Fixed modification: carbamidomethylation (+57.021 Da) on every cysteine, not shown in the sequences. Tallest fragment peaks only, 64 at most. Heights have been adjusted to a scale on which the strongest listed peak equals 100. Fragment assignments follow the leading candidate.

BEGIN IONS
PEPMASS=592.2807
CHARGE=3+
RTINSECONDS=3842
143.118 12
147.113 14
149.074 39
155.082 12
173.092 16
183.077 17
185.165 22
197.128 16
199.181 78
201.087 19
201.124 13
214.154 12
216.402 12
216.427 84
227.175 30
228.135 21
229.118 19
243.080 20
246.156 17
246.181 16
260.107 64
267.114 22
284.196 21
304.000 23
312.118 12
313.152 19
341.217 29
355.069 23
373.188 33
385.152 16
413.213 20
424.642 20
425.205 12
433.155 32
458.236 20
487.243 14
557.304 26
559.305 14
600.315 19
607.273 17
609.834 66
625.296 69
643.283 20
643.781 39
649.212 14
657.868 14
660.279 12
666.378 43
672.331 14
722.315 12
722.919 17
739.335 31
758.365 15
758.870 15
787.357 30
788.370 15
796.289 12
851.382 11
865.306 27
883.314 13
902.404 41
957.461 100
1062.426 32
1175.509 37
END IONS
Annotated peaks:
mz,ion
625.296,y5
260.107,b2
902.404,y7
643.781,y10-NH3²⁺
1175.509,y9
373.188,b3
1062.426,y8
739.335,y6
341.217,internal-QLV
243.080,b2-NH3
643.283,y10-H2O²⁺
413.213,y3
313.152,y5²⁺
600.315,b5
607.273,y5-H2O
758.870,y12²⁺+i
758.365,y12²⁺
147.113,y1
722.315,y6-NH3
Suggested sequence: MQLVQLCYNPDHEK
Estimated confidence: secure, 99%
Mods: only the fixed ones
Chemical formula: C76H119N21O24S2
Calculated monoisotopic mass: 1773.8178 Da
Protein: Glutathione S-transferase (GSTM3, Q2KIV8)
Organism: Bos taurus

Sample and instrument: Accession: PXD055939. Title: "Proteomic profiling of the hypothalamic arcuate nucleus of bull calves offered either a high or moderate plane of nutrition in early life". Sample: Bos taurus. Sample conditions: material: hypothalamic arcuate nucleus. Protease for the digest: trypsin. The instrument was Q Exactive HF, and the fragmentation method was HCD.